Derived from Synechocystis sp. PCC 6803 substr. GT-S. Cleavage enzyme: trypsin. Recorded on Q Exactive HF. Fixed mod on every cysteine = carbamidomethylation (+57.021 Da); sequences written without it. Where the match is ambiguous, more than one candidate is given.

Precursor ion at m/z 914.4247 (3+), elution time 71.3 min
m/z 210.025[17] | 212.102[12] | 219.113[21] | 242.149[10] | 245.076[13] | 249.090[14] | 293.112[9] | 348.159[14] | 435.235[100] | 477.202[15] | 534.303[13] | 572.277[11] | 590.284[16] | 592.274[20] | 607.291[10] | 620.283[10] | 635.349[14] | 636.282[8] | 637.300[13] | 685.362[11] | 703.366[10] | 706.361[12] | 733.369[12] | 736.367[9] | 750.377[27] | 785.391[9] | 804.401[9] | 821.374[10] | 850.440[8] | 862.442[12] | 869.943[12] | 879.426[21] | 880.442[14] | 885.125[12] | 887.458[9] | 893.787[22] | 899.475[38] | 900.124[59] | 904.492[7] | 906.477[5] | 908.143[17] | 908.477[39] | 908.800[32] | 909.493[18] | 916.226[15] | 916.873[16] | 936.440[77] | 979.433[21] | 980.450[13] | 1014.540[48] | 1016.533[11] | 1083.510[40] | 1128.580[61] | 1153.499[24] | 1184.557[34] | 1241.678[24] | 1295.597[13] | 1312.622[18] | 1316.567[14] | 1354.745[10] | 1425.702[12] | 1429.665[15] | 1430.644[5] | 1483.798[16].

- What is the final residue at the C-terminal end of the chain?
  Arginine, symbol R.

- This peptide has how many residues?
  24 residues.

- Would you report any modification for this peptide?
  Yes. What should be reported: oxidation on M6 and oxidation on M10.

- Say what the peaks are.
  435.235: y3
534.303: y4
635.349: y5
750.377: y6
879.426: y7
936.440: y8
1083.510: y9
1184.557: y10
1312.622: y11
1425.702: y12
219.113: b2
607.291: b6
706.361: b7
1153.499: b11
1316.567: b12
1295.597: y11-NH3
242.149: int(IGA)

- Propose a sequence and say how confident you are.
  AFIGAM[+15.9949]VNGM[+15.9949]EYLQTFGEDTVPYR (0.99)

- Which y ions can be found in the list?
  y3, y4, y5, y6, y7, y8, y9, y10, y11 and y12.

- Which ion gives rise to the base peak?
  The signal at m/z 435.235 corresponds to y3, namely the last 3 residues (PYR), charge 1+.

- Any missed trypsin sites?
  Count: 0.

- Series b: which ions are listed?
  b2, b6, b7, b11 and b12.